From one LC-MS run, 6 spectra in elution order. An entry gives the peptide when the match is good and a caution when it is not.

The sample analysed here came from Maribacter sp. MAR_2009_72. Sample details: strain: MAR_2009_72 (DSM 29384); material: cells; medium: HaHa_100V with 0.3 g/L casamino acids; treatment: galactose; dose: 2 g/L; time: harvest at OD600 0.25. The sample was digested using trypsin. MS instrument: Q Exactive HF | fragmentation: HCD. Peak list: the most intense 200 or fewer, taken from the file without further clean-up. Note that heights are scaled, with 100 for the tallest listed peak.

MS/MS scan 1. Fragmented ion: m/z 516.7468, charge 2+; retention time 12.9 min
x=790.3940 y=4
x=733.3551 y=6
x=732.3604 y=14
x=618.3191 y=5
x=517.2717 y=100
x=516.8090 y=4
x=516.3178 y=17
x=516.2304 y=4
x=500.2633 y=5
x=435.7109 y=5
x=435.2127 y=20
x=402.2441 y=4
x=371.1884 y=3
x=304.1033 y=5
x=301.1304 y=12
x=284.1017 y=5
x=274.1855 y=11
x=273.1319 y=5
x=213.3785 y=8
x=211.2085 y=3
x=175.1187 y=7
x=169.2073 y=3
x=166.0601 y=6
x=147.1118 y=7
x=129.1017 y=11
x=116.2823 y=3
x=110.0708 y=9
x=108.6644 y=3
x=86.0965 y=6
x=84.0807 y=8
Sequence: YHNDLNTR (highly likely, 85%)
Peak annotations: 435.2127 is y7++ | 732.3604 is y6 | 301.1304 is b2 | 110.0708 is H immonium | 175.1187 is y1 | 86.0965 is L/I immonium | 618.3191 is y5 | 435.7109 is y7++ 13C | 273.1319 is a2

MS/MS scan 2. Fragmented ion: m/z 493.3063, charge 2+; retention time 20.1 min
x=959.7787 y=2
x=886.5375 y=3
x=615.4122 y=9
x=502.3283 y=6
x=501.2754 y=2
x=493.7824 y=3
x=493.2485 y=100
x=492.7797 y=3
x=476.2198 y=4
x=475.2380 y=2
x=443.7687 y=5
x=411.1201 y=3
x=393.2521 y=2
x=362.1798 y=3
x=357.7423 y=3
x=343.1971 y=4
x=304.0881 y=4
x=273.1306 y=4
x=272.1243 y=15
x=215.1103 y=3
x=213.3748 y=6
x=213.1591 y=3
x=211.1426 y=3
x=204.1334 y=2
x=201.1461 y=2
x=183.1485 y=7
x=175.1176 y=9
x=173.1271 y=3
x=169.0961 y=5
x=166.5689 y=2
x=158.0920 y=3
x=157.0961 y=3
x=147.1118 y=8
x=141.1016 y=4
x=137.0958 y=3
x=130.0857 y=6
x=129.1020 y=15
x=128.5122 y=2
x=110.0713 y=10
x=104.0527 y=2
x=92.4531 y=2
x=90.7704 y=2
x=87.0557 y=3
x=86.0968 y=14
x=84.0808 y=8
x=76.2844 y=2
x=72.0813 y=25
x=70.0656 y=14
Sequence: VGDVIINKK (highly likely, 90%)
Peak annotations: 72.0813 is V immonium | 272.1243 is b3 | 129.1020 is a2 | 86.0968 is L/I immonium | 615.4122 is y5 | 147.1118 is y1 | 84.0808 is K-NH3 immonium | 502.3283 is y4 | 130.0857 is y1-NH3 | 443.7687 is y8++ | 273.1306 is b3 13C | 87.0557 is N immonium | 213.1591 is int. VI | 357.7423 is y6++ | 886.5375 is y8 | 157.0961 is b2

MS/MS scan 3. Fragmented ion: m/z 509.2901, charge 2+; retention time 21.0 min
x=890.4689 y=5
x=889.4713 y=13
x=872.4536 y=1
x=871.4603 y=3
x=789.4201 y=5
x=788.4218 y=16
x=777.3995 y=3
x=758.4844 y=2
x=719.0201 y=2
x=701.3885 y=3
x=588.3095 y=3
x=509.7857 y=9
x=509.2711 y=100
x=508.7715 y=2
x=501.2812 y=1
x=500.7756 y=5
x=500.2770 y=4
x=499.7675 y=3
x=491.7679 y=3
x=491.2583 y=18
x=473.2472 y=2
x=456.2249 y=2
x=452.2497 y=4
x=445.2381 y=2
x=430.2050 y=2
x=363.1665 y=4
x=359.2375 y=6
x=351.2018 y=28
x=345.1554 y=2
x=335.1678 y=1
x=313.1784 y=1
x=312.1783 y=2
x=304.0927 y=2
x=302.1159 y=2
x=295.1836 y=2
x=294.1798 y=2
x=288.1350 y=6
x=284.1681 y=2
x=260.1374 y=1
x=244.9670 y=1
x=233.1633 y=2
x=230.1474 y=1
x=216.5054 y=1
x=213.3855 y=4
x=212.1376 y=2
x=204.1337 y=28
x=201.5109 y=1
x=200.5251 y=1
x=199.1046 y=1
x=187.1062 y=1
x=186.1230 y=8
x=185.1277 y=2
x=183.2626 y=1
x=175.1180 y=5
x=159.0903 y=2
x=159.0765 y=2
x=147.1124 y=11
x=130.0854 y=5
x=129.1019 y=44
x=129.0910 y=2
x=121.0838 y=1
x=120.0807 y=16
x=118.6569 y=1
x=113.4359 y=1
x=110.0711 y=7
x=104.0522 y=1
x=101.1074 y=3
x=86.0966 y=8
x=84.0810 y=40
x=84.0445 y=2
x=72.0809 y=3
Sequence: KTSLNDALR (highly likely, 90%)
Peak annotations: 84.0810 is K-NH3 immonium | 351.2018 is y6++ | 788.4218 is y7 | 889.4713 is y8 | 86.0966 is L/I immonium | 359.2375 is y3 | 500.7756 is parent-NH3++ | 175.1180 is y1 | 789.4201 is y7 13C | 890.4689 is y8 13C | 500.2770 is parent-H2O++ | 588.3095 is y5 | 101.1074 is a1 | 871.4603 is y8-H2O | 701.3885 is y6 | 212.1376 is b2-H2O | 445.2381 is y8++ | 501.2812 is parent-NH3++ 13C | 230.1474 is b2

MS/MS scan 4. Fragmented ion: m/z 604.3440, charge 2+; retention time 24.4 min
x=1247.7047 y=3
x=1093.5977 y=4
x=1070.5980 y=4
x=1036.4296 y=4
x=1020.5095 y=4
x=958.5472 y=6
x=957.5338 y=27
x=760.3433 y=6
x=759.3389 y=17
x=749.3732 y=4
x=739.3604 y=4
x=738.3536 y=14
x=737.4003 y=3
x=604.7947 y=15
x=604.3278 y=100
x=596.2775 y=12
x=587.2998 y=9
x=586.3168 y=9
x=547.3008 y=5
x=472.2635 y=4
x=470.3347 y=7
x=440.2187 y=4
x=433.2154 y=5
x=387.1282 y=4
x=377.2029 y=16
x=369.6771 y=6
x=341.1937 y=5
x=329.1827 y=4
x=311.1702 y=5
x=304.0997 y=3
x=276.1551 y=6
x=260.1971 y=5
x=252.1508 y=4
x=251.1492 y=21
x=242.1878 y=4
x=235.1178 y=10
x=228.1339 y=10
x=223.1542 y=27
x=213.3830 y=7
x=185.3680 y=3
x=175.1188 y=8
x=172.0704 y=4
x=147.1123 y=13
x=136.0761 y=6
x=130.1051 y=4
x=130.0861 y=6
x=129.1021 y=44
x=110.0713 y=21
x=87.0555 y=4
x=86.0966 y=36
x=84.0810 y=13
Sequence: HISSAQNPLIK (more likely than not, 70%)
Peak annotations: 129.1021 is y1-H2O | 86.0966 is L/I immonium | 223.1542 is a2 | 957.5338 is y9 | 251.1492 is b2 | 110.0713 is H immonium | 738.3536 is b7 | 84.0810 is K-NH3 immonium | 147.1123 is y1 | 470.3347 is y4 | 369.6771 is b7++ | 130.0861 is y1-NH3 | 260.1971 is y2 | 1070.5980 is y10 | 130.1051 is y1-H2O 13C | 87.0555 is N immonium | 739.3604 is b7 13C | 242.1878 is y2-H2O | 252.1508 is b2 13C

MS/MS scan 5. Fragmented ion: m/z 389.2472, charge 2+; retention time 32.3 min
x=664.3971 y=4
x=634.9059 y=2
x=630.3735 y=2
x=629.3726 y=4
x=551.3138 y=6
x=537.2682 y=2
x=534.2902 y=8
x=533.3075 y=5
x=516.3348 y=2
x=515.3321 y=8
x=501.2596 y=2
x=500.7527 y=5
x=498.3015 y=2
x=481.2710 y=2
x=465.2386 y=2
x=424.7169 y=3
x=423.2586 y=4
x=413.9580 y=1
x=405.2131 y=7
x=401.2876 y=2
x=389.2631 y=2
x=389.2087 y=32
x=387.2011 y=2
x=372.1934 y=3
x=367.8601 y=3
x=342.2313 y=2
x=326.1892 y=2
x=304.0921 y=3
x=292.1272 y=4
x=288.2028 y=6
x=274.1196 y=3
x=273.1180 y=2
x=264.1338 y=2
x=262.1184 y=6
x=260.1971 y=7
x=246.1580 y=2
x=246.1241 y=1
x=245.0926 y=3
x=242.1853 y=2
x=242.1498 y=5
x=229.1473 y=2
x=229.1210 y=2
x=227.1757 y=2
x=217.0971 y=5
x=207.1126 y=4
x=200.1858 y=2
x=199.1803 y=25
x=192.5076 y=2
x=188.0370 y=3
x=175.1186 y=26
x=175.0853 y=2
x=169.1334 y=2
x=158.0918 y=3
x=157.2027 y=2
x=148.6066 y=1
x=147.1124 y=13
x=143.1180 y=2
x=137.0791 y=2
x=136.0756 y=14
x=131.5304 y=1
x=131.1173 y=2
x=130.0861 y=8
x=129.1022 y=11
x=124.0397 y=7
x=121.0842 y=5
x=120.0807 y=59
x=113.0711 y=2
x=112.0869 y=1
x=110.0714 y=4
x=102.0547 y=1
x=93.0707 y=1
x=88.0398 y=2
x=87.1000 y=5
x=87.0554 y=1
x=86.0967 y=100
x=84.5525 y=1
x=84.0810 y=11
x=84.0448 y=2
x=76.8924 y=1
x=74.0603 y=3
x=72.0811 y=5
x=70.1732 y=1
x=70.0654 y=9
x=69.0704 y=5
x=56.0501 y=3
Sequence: LLAGYIK (more likely than not, 65%)
Peak annotations: 86.0967 is L/I immonium | 199.1803 is a2 | 136.0756 is Y immonium | 147.1124 is y1 | 129.1022 is y1-H2O | 84.0810 is K-NH3 immonium | 130.0861 is y1-NH3 | 534.2902 is y5-NH3 | 405.2131 is int. LAGY | 260.1971 is y2 | 551.3138 is y5 | 242.1498 is int. LAG | 87.1000 is L/I immonium 13C | 664.3971 is y6 | 423.2586 is y3 | 292.1272 is int. AGY | 137.0791 is Y immonium 13C | 227.1757 is b2 | 200.1858 is a2 13C | 242.1853 is y2-H2O

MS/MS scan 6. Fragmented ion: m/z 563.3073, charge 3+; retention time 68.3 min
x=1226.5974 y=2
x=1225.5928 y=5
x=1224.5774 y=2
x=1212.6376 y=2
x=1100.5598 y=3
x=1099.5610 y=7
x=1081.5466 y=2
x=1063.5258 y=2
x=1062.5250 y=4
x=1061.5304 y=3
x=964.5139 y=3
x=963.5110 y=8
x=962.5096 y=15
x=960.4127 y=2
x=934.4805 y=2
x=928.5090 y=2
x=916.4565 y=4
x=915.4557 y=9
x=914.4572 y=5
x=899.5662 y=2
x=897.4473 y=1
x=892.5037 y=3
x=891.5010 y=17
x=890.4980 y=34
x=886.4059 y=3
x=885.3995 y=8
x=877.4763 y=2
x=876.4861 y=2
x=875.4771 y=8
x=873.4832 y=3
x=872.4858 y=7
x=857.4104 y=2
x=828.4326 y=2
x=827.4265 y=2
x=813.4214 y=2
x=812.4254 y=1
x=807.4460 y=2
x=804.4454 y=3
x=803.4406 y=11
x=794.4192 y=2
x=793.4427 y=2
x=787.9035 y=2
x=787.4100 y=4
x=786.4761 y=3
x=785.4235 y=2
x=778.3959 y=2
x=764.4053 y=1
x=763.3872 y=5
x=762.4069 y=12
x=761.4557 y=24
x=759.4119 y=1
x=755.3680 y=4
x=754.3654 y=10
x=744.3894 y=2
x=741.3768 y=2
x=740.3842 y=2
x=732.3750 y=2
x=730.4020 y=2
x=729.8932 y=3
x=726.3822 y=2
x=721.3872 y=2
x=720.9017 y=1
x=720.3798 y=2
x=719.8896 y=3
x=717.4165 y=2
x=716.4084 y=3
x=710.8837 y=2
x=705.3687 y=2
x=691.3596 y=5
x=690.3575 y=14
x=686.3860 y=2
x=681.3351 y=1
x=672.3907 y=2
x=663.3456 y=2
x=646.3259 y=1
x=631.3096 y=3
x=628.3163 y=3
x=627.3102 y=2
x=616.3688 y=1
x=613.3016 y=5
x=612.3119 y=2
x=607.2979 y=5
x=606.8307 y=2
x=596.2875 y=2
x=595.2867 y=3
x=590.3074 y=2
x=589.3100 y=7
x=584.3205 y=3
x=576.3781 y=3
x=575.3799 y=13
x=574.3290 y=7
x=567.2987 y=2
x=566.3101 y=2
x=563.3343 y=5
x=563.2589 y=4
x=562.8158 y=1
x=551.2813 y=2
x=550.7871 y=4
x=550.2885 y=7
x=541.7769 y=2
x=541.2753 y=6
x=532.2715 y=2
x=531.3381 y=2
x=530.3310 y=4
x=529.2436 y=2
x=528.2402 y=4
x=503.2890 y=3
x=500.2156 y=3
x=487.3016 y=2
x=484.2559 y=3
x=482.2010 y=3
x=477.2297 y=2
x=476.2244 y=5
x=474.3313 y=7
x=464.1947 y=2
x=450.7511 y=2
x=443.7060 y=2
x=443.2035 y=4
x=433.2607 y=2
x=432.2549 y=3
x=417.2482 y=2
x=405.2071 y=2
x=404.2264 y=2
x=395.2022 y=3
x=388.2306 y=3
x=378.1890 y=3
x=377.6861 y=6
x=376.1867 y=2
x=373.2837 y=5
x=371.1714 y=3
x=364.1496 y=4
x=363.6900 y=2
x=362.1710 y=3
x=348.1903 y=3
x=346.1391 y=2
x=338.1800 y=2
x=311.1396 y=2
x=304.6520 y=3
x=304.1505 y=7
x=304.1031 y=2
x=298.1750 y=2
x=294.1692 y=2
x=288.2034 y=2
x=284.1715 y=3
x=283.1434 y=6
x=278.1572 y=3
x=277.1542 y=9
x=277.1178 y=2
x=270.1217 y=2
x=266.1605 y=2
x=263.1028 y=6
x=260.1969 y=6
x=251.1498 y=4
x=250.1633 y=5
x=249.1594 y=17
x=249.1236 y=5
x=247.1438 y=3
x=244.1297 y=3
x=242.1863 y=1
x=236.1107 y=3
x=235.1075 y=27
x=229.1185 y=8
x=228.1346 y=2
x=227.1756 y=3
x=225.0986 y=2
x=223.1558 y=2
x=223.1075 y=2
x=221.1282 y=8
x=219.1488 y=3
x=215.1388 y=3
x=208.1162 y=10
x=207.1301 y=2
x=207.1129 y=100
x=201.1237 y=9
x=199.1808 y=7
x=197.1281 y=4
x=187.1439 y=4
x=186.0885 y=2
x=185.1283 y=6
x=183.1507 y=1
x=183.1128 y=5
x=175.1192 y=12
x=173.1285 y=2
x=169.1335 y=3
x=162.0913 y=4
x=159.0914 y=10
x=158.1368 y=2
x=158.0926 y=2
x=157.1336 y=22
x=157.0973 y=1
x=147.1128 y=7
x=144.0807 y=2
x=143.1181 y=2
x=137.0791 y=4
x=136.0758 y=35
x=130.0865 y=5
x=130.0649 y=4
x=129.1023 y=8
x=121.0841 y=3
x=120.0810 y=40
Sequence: unassigned
Part of the spectrum fits: IDFVLHSIGMSVNVR (3+, m/z 562.97): 175.1192 is y1 | 229.1185 is b2 | 376.1867 is b3 | 388.2306 is y3 | 487.3016 is y4 | 574.3290 is y5 | 705.3687 is y6 | 812.4254 is b7 | 875.4771 is y8 | 962.5096 is y9 | 1099.5610 is y10